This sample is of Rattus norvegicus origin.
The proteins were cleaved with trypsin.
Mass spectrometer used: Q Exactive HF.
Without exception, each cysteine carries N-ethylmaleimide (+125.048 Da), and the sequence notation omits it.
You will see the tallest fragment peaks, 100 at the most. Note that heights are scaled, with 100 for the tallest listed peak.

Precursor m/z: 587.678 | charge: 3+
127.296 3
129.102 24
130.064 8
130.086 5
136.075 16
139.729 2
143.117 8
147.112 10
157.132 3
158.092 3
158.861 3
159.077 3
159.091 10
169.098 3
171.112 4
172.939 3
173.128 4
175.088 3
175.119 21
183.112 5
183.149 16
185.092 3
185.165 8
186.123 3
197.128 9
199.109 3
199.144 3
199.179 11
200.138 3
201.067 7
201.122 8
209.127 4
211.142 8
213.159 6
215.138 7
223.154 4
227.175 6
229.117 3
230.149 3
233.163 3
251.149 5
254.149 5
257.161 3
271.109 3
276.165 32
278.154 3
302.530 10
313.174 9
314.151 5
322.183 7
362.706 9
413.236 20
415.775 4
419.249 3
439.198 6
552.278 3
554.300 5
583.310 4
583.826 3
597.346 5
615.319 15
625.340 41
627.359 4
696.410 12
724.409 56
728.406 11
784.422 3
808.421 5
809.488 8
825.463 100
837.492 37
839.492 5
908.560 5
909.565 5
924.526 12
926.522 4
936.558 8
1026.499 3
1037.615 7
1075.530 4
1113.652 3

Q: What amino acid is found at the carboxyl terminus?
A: Residue: arginine (R).

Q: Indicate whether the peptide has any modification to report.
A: Negative.

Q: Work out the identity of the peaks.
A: int AV-CO 143.117; y1-NH3 158.092; int PA 169.098; int AV 171.112; y1 175.119; int PL-CO 183.149; int VL-CO 185.165; int VP 197.128; int PL 211.142; int VL 213.159; y2-NH3 257.161; b7^2+ 313.174; b8^2+ 362.706; y6^2+ 413.236; b9^2+ 419.249; int PLC 439.198; b6 554.300; a7 597.346; b7 625.340; a8 696.410; b8 724.409; y5 728.406; y6 825.463; b9 837.492; a10 908.560; a10 M+1 909.565; y7 924.526; b10 936.558; y8 1037.615

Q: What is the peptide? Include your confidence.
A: {"SRPAAAAVLVPLCLVR": "99%"}

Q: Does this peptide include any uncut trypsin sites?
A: Zero missed sites.

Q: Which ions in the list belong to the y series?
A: y1, y5, y6, y7 and y8.